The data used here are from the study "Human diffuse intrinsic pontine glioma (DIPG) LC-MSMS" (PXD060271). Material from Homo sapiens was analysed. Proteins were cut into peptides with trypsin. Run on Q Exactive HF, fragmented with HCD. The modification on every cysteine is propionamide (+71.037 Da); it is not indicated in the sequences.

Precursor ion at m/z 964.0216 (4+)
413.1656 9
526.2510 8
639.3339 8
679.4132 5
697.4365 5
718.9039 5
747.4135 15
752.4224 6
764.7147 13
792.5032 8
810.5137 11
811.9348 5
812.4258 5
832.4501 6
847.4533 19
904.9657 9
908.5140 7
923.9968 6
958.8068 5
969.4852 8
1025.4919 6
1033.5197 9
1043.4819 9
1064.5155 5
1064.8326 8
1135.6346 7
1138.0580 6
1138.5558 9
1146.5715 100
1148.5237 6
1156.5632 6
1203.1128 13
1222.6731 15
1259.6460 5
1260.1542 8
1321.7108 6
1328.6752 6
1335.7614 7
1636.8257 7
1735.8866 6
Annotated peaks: 718.9039 is y14++, 747.4135 is y15++, 811.9348 is y16++, 847.4533 is y17++, 904.9657 is y18++, 969.4852 is y19++, 1033.5197 is y20++, 1146.5715 is y22++, 764.7147 is y22+++, 1203.1128 is y23++, 1259.6460 is y24++, 697.4365 is b7+, 810.5137 is b8+, 1222.6731 is b12+, 1335.7614 is b13+, 1138.0580 is y22-NH3++, 679.4132 is b7-H2O+, 792.5032 is b8-H2O+, 413.1656 is PGEE internal, 526.2510 is PGEEL internal, 639.3339 is PGEELL internal, 1138.5558 is y22-NH3++ 13C, 1260.1542 is y24++ 13C
Rank 1: TVLGQVVLPGEELLLPEQEDAEGPGGAVERPLSLNAR (prob. 90%)
PTMs: none
Monoisotopic mass: 3852.0269 Da
Precursor mass error: +7.9 ppm
Bond coverage: 13 of 36
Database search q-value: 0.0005
Measured neutral mass: 3852.057 Da